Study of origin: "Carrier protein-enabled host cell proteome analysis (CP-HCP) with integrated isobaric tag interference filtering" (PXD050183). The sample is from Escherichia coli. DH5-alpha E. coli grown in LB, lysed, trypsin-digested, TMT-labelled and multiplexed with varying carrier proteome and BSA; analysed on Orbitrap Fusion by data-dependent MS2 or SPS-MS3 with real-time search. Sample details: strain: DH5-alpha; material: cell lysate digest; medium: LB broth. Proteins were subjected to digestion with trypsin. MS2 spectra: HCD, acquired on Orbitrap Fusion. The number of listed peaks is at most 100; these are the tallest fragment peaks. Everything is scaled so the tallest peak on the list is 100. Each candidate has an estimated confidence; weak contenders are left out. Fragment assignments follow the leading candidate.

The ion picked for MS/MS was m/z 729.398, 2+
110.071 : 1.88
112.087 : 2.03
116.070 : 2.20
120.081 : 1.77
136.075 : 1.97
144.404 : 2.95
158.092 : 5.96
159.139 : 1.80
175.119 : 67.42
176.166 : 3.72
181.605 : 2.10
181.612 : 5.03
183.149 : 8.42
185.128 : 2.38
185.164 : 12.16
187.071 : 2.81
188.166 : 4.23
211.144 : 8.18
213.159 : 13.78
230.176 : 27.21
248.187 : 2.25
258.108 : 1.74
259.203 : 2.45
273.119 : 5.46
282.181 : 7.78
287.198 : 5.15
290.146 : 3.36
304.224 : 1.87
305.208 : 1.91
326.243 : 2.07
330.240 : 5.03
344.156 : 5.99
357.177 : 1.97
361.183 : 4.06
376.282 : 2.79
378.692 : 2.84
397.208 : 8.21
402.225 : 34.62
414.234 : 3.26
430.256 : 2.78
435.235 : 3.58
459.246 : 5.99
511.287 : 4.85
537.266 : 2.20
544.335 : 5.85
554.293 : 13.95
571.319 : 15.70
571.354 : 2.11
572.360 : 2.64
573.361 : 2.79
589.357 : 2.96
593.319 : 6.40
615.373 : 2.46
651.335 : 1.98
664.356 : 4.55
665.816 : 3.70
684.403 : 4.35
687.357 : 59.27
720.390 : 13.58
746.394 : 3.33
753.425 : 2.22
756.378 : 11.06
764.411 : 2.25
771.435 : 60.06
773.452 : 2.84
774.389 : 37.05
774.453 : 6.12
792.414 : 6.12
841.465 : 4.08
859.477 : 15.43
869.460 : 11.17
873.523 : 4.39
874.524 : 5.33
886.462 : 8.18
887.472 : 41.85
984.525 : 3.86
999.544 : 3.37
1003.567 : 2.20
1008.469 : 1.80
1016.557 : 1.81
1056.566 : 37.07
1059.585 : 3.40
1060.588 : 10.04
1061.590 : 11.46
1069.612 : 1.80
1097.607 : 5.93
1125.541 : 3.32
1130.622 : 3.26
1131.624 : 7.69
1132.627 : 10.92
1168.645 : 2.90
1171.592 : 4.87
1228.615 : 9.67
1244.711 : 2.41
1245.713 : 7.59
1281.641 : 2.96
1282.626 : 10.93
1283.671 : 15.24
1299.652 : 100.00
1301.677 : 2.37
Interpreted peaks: 112.087 (imm. R-17), 158.092 (y1-17), 175.119 (y1), 183.149 (internal LP-28), 185.128 (internal LA), 187.071 (internal AD), 211.144 (internal LP), 273.119 (y2-17), 282.181 (internal PLA), 290.146 (y2), 344.156 (y3-17), 361.183 (y3), 397.208 (internal PLAD), 402.225 (b2), 459.246 (b3), 554.293 (y5-17), 571.319 (y5), 684.403 (y6), 687.357 (b5), 720.390 (parent-18^2), 753.425 (y7-18), 756.378 (b6-18), 771.435 (y7), 774.389 (b6), 859.477 (a7), 869.460 (b7-18), 886.462 (y8), 887.472 (b7), 984.525 (b8), 999.544 (y9), 1056.566 (y10), 1069.612 (a9), 1097.607 (b9), 1168.645 (b10), 1171.592 (y11), 1283.671 (b11)
Peptide matches:
* (tmt)-GDGLDSLPLADR (99%)
Chemical formula: C59[13C]4H105N16[15N]O22 | Calculated mass: 1456.7725 Da | Explained intensity: 58% | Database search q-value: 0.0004 | Protein: Aconitate hydratase A (acnA, P25516) | Taxon: Escherichia coli | Measured neutral mass: 1456.781 Da | Peptide ends: one end was not made by the enzyme | Residues the ladder does not order: none